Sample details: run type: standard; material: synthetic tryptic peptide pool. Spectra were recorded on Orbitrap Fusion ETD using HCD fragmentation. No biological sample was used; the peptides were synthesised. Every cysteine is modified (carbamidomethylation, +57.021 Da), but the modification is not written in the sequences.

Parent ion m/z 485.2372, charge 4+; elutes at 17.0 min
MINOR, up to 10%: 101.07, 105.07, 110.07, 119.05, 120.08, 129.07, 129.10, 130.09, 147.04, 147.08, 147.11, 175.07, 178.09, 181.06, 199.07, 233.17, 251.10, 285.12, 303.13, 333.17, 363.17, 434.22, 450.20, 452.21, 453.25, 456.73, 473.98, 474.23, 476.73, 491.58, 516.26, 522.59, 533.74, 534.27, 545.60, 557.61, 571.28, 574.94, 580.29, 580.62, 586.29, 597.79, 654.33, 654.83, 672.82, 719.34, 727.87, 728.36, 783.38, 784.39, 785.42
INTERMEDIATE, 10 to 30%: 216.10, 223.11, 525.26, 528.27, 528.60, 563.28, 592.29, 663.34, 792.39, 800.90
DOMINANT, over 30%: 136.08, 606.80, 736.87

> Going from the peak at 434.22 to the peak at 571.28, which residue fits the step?
The residue matching the gap of 137.06 is histidine (H), residue mass 137.06.

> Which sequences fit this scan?
YSSQFIYHQRGHTGEK
Est. probability: 0.99
Alternative assignments: none found

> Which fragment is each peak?
ion	m/z
Q immonium	101.07
H immonium	110.07
F immonium	120.08
y1-H2O	129.10
y1-NH3	130.09
Y immonium	136.08
int SS-CO	147.08
y1	147.11
int SS	175.07
int SQ	216.10
a2	223.11
b2	251.10
int SSQ-H2O	285.12
int SSQ	303.13
y3	333.17
int SQF	363.17
y4	434.22
int SSQF	450.20
y8++	456.73
y12+++	491.58
y9-H2O++	516.26
y9++	525.26
y13+++	534.27
y14+++	563.28
y5	571.28
y15+++	592.29
y10-H2O++	597.79
y10++	606.80
y11-H2O++	654.33
y11-NH3++	654.83
y11++	663.34
y12-H2O++	727.87
y12-NH3++	728.36
y12++	736.87
y13-NH3++	792.39
y13++	800.90